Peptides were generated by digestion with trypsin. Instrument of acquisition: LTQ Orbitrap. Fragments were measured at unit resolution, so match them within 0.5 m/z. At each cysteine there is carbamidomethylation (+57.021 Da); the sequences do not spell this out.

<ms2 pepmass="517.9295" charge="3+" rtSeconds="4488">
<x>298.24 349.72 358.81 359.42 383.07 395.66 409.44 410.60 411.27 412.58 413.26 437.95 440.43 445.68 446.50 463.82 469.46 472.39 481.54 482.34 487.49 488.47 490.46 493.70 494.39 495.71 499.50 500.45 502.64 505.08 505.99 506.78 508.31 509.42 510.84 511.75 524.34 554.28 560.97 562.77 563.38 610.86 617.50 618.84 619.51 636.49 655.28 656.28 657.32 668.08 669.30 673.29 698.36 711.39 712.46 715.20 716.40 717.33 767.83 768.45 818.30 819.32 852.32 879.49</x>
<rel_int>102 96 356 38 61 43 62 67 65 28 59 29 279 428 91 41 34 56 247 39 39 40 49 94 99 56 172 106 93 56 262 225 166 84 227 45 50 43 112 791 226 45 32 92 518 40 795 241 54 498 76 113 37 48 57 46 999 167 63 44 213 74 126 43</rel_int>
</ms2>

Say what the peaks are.
716.40 y6, 358.81 y6²⁺, 879.49 y7, 440.43 y7²⁺, 505.99 y8²⁺, 562.77 y9²⁺, 712.46 y11²⁺, 673.29 b5, 655.28 b5-H2O, 619.51 y10²⁺ or y5, 717.33 y6 M+1

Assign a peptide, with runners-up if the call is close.
QWINMYPELSHK(+6.02), almost certain

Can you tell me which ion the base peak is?
At m/z 716.40 the ion is y6, which denotes the last 6 residues (PELSHK), charge 1+.

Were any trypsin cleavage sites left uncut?
Zero.

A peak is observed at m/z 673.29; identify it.
The m/z 673.29 peak is b5, meaning the first 5 residues (QWINM), charge 1+.